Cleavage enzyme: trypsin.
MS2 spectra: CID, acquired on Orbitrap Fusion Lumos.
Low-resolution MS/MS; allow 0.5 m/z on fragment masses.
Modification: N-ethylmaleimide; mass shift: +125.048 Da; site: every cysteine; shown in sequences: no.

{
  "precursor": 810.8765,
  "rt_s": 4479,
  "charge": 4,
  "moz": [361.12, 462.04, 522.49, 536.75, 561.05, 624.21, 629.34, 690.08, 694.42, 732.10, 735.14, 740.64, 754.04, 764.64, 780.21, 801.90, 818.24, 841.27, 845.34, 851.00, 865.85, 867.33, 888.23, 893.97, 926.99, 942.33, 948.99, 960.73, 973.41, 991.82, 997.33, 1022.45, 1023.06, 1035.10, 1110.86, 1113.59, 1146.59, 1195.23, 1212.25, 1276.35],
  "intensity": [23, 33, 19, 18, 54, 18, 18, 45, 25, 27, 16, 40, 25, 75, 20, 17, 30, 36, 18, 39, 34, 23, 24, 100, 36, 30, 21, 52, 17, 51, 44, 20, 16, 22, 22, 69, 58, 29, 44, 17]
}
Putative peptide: HYDVHSLYGWSQTRPTYEAMQEVTGER 0.99
Mods: none
Calculated mass: 3239.4731 Da
Mass error: +1.2 ppm
From protein: Sucrase-isomaltase, intestinal (Mgam, A0A571BF69)
Protein's organism: Mus musculus
Precursor neutral mass: 3239.477 Da
Fragment matches:
| m/z | ion |
|---|---|
| 361.12 | y3 |
| 462.04 | y4 |
| 536.75 | b9^2 |
| 561.05 | y5 |
| 624.21 | a5 |
| 690.08 | y6 |
| 764.64 | b19^3 |
| 818.24 | y7 |
| 851.00 | b21^3 |
| 865.85 | b14^2 |
| 893.97 | b22^3 |
| 926.99 | b23^3 |
| 942.33 | y24^3 |
| 960.73 | b24^3 |
| 991.82 | y17^2 |
| 997.33 | b8-H2O |
| 1035.10 | y26^3 |
| 1110.86 | b18^2 |
| 1113.59 | y19^2 |
| 1146.59 | b19^2 |
| 1195.23 | y20^2 |
| 1212.25 | b20^2 |
| 1276.35 | b21^2 |